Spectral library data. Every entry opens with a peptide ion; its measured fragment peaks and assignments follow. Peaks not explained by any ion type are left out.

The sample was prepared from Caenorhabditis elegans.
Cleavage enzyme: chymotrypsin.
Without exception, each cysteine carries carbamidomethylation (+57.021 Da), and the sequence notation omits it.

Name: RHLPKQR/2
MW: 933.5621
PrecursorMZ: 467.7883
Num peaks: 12
110.071 54 Imm-H
112.087 41 Imm-R-NH3
157.108 32 y1-H2O
175.119 100 y1
389.736 51 y6(2+)
407.252 48 b3
511.299 33 y4-NH3
528.326 81 y4
632.402 37 b5
641.410 78 y5
760.459 42 b6
778.473 89 y6
Certainty: 99%

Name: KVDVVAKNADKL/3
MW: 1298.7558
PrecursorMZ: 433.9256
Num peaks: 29
132.102 47 y1
200.176 19 a2
210.160 16 b2-H2O
243.171 20 y2-NH3
260.197 74 y2
301.115 27 NAD internal
314.172 100 VDV internal
325.188 17 b3-H2O
326.172 86 b3-NH3
343.198 43 b3
375.225 34 y3
385.212 33 DVVA internal
414.272 54 a4
425.240 80 b4-NH3
429.210 47 KNAD internal
442.267 71 b4
446.262 39 y4
513.341 31 a5
524.309 19 b5-NH3
541.336 29 b5
542.294 19 y5-H2O
560.305 83 y5
584.377 13 a6
612.373 21 b6
688.400 52 y6
759.436 81 y7
858.505 47 y8
957.575 14 y9
1072.601 15 y10
Certainty: 99%

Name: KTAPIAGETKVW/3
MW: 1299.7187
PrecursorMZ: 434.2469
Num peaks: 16
159.092 7 Imm-W
205.097 12 y1
212.140 27 b2-H2O
230.150 100 b2
270.145 5 TAP internal
282.182 7 API internal
301.188 23 b3
304.166 6 y2
329.219 7 TKV internal
380.230 5 b4-H2O
398.241 21 b4
432.260 6 y3
483.331 9 a5
493.315 5 b5-H2O
511.325 24 b5
533.309 10 y4
Certainty: 99%